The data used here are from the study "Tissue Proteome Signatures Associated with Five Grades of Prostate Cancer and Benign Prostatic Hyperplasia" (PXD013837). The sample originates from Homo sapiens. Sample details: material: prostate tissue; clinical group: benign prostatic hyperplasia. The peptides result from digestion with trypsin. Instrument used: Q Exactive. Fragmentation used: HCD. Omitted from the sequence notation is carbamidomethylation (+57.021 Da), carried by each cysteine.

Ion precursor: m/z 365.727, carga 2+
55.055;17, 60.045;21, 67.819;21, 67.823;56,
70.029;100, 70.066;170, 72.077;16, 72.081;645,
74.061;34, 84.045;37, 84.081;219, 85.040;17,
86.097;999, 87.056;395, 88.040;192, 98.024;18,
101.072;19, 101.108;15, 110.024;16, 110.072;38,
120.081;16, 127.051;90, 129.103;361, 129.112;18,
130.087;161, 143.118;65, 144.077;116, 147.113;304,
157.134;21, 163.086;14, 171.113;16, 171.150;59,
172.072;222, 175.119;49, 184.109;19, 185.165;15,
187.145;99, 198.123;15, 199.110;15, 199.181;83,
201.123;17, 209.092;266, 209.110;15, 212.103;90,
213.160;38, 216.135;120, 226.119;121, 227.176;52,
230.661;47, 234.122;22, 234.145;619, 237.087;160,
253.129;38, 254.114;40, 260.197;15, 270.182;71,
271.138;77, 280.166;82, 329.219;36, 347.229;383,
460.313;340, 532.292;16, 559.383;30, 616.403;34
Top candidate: NGVILSK
Estimated confidence: very strong
Next best: nothing close
Intensity explained: 73%; Backbone bonds with an ion: 6 of 6; Organism: Homo sapiens; Observed mass: 729.439 Da; Residues whose order the peaks leave open: none
Peaks accounted for:
86.097 → immonium L/I
72.081 → immonium V
234.145 → y2
87.056 → a1
347.229 → y3
129.103 → y1-H2O
460.313 → y4
147.113 → y1
172.072 → b2
84.081 → immonium K-NH3
130.087 → y1-NH3
216.135 → y2-H2O
144.077 → a2
199.181 → internal IL-CO
271.138 → b3
270.182 → internal GVI
227.176 → internal IL
230.661 → y4(2+)
254.114 → b3-NH3
213.160 → internal VI
253.129 → b3-H2O
329.219 → y3-H2O
616.403 → y6
559.383 → y5
60.045 → immonium S
201.123 → internal LS
185.165 → internal VI-CO
101.108 → immonium K